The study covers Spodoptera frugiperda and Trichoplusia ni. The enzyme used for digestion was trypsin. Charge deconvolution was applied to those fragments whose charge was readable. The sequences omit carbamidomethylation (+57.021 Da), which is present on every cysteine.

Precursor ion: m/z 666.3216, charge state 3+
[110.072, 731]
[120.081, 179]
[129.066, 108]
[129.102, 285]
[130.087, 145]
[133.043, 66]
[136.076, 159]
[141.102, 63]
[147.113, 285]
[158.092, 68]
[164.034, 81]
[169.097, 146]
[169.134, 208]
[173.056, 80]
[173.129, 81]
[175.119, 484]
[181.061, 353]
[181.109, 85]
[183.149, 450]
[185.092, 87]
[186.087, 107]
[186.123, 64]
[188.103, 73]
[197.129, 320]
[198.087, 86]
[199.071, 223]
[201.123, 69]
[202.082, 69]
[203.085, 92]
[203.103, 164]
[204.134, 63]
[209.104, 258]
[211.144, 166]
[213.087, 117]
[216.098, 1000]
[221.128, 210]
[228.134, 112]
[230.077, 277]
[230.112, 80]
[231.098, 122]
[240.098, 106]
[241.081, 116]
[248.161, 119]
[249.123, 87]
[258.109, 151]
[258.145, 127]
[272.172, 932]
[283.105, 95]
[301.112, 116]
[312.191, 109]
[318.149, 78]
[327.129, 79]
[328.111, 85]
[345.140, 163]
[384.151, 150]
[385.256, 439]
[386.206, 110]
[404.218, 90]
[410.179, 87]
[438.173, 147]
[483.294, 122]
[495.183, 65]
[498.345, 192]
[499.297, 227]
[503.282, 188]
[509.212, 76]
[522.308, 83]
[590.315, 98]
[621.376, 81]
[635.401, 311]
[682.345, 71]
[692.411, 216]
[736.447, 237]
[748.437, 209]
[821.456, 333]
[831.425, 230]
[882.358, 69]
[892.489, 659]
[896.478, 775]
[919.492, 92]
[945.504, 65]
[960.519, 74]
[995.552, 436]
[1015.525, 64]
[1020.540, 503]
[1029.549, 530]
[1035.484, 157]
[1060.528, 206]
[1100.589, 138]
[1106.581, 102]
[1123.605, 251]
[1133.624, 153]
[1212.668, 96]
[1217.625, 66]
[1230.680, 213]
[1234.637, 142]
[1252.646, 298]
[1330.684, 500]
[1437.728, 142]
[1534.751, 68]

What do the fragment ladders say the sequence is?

The precursor's neutral mass is 1995.943 Da, given m/z 666.3216 and charge 3+.

The y-ion series, read from the C-terminus, with a start of 19.018 (water plus a proton):
y1 175.119: +156.101 = R
y2 272.172: +97.053 = P
y3 385.256: +113.084 = L/I
y4 498.345: +113.089 = L/I
y5 635.401: +137.056 = H
y6 736.447: +101.046 = T
y7 896.478: +160.031 = C(+57.02)
y8 995.552: +99.074 = V
y9 1123.605: +128.053 = Q
y10 1252.646: +129.041 = E
y12 1437.728: +185.082 = maybe A + N, or G + Q; order not shown
Gap from the last y ion to MH+: 559.22 = an unassigned stretch

The b-ion series, read from the N-terminus, with a start of 1.007 (one proton):
b2 216.098: +215.091 = maybe N + T, or Q + S; order not shown
b3 345.140: +129.042 = E

Joining the ladders at b 345.140 and y 1437.728: 215.09 = maybe N + T, or Q + S; order not shown

What the steps support is (215.091 Da)E(215.09 Da)(185.082 Da)EQVCTHLLPR; they leave the rest open. I and L are not distinguished.

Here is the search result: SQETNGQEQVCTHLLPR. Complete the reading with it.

The gap of 215.091 is SQ, calculated 215.091.
The gap of 215.09 is TN, calculated 215.091.
The gap of 185.082 is GQ, calculated 185.080.
The whole peptide comes to 1995.943 Da, against 1995.943 measured.

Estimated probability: 0.99
Fragment matches: y1 +R (175.12) | y2 +P (272.17) | y3 +L (385.26) | y4 +L (498.35) | y5 +H (635.40) | y6 +T (736.45) | y7 +C (896.48) | y8 +V (995.55) | y9 +Q (1123.61) | y10 +E (1252.65) | y12 +GQ (1437.73) | b2 +SQ (216.10) | b3 +E (345.14) | y1-NH3 (158.09) | y9-NH3 (1106.58) | y10-H2O (1234.64) | y11-NH3++ (682.35) | y13-NH3 (1534.75) | b2-H2O (198.09) | b2-NH3 (199.07) | b3-H2O (327.13) | b3-NH3 (328.11) | a2 (188.10) | Imm-H (110.07) | Imm-C(cam) (133.04)